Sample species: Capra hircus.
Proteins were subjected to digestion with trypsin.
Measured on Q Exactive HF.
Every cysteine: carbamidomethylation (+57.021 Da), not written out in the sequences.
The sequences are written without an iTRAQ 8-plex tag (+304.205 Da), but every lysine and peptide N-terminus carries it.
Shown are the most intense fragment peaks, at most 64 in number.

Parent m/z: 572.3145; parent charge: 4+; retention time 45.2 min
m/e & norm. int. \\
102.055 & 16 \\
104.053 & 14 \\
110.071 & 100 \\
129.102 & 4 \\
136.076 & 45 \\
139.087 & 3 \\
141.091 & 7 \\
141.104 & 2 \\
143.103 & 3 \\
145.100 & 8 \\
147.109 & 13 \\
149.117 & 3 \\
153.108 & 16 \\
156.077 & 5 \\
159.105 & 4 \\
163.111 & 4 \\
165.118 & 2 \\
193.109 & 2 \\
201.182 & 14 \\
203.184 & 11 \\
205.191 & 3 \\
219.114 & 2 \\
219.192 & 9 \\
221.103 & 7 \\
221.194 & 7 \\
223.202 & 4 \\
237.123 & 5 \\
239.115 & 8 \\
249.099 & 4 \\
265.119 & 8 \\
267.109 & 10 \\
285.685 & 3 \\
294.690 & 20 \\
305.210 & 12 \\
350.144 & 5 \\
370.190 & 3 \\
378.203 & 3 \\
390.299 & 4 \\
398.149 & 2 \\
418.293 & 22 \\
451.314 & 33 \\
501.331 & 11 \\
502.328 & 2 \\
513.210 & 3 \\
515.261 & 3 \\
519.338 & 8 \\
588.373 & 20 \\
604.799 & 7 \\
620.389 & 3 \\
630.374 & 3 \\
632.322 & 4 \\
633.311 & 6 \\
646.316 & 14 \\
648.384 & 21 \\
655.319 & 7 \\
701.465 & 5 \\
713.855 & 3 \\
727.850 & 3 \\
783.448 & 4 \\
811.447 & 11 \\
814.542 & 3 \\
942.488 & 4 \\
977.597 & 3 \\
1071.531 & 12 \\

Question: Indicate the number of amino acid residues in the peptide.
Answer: Residues: 13.

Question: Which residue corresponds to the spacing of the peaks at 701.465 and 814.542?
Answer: Gap: 113.077 | Match: leucine or isoleucine (L/I) | Residue mass: 113.084

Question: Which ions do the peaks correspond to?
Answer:
mz,ion
451.314,y1
588.373,y2
294.690,y2++
701.465,y3
814.542,y4
977.597,y5
418.293,b1
519.338,b2
648.384,b3
811.447,b4
942.488,b5
1071.531,b6
604.799,b7++
655.319,b8++
501.331,b2-H2O
630.374,b3-H2O
646.316,b8-H2O++
727.850,b9-H2O++
390.299,a1
620.389,a3
783.448,a4
221.103,internal-HT-H2O
237.123,internal-TY-CO
239.115,internal-HT
249.099,internal-EH-H2O
265.119,internal-TY
267.109,internal-EH
378.203,internal-TYL
398.149,internal-MEH
515.261,internal-HTYL
102.055,imm(E)
104.053,imm(M)
110.071,imm(H)
136.076,imm(Y)
305.210,intact tag

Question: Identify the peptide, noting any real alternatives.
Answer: LTEYMEHTYLIHK
P(correct): 99%

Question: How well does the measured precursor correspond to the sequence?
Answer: Calculation gives m/z 572.3158, hence an error of -2.2 ppm.

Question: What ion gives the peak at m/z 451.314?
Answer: The ion y1 accounts for m/z 451.314: the last residue (K), charge 1+.